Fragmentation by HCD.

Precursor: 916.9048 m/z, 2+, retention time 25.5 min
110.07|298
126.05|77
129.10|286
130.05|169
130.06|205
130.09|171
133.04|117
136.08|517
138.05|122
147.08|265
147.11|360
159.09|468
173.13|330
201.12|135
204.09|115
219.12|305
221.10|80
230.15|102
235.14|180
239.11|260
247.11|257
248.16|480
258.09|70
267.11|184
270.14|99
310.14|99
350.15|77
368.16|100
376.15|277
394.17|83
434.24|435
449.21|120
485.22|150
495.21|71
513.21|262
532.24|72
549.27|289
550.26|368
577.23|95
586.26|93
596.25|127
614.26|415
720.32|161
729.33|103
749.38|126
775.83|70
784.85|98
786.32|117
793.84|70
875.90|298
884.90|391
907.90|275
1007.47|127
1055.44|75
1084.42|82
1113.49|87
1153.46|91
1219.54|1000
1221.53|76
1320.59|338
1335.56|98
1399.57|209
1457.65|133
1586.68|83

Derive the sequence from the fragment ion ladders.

Precursor record: m/z 916.9048 | charge 2+ | neutral mass 1831.795 Da.

y series, reading in from the C-terminus, initial value water plus a proton (19.018):
y1 147.11: +128.09 = K
y2 248.16: +101.05 = T
y3 434.24: +186.08 = W
y4 549.27: +115.03 = D
y6 749.38: +200.11 = possibly L/I + S, or T + V (order not shown)
y8 1007.47: +258.09 = a gap consistent with E + E
y10 1219.54: +212.07 = possibly D + P (order not shown)
y11 1320.59: +101.05 = T
y12 1457.65: +137.06 = H
y13 1586.68: +129.03 = E
Interval from the last y ion to the full peptide (MH+): 246.12 = possibly F + V, or M(+15.99) + V (order not shown)

Reading from the N-terminal end, the b series starts at a proton (1.007):
b2 247.11: +246.10 = possibly M(+15.99) + V (order not shown)
b3 376.15: +129.04 = E
b4 513.21: +137.06 = H
b5 614.26: +101.05 = T
b? 1084.42: +470.16 = a gap, left open
b? 1399.57: +315.15 = a gap, left open
From the end of the b ladder to the whole peptide (MH+, less water): 415.22 = a gap, left open

Result: <gap 246.10>EHT<gap 212.07><gap 258.09><gap 200.11>DWTK, incomplete where a mass is shown.

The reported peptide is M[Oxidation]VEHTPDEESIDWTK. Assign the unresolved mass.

Gap 246.10 -> M[Oxidation]V (246.104)
Gap 212.07 -> PD (212.080)
Gap 258.09 -> EE (258.085)
Gap 200.11 -> SI (200.116)
The peptide's calculated mass is 1831.793 Da.

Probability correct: 99%
Fragment annotation:
1219.54,y10
248.16,y2
159.09,immonium W
434.24,y3
614.26,b5
884.90,p-CH4SO^2
550.26,b5-CH4SO
147.11,y1
1320.59,y11
173.13,int. SI-CO
219.12,a2
110.07,immonium H
549.27,y4
129.10,y1-H2O
376.15,b3
907.90,p-H2O^2
513.21,b4
239.11,int. HT
247.11,b2
1399.57,b12
267.11,int. EH
130.09,y1-NH3
720.32,y12-H2O^2
485.22,a4
201.12,int. SI
1457.65,y12
596.25,b5-H2O
1007.47,y8
749.38,y6
449.21,b4-CH4SO
729.33,y12^2
230.15,y2-H2O
368.16,int. EHT
784.85,y13-H2O^2
1335.56,b12-CH4SO
577.23,b10-H2O^2
1586.68,y13
1084.42,b9
221.10,int. HT-H2O
350.15,int. EHT-H2O
532.24,y4-NH3